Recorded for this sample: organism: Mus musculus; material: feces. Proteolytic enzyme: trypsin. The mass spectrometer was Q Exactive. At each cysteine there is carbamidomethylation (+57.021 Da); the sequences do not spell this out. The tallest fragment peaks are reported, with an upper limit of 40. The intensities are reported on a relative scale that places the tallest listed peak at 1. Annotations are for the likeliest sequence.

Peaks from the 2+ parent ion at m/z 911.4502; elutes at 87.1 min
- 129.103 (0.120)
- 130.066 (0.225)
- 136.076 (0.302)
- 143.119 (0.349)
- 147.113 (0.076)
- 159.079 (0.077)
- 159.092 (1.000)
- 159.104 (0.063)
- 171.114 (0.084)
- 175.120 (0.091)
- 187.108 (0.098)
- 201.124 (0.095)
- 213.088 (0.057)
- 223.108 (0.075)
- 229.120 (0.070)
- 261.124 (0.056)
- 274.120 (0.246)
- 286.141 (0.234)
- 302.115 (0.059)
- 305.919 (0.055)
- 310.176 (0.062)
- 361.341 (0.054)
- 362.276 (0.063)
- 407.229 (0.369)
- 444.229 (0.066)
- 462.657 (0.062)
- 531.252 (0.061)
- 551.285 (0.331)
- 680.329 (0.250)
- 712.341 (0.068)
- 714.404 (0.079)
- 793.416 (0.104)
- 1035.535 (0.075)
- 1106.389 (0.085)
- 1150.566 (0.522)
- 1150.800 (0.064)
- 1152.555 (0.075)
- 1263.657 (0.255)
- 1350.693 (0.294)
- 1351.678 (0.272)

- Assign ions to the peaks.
  y1 (147.113) | y2 (310.176) | y3 (407.229) | y5 (551.285) | y6 (680.329) | y7 (793.416) | y9 (1035.535) | y10 (1150.566) | y11 (1263.657) | y12 (1350.693) | b2 (171.114) | b3 (286.141) | y1-H2O (129.103) | a2 (143.119) | int(SI) (201.124) | int(LD) (229.120) | int(PY) (261.124) | int(WS) (274.120) | int(DW) (302.115) | imm Y (136.076) | imm W (159.092)

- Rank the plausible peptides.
  GLDWSIDELLEGSPYK
Posterior probability: 0.99

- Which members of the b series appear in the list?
  b2 and b3.

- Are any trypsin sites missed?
  None were missed.

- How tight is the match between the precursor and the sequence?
  The m/z should be 911.4489 in theory, so the error is +1.4 ppm.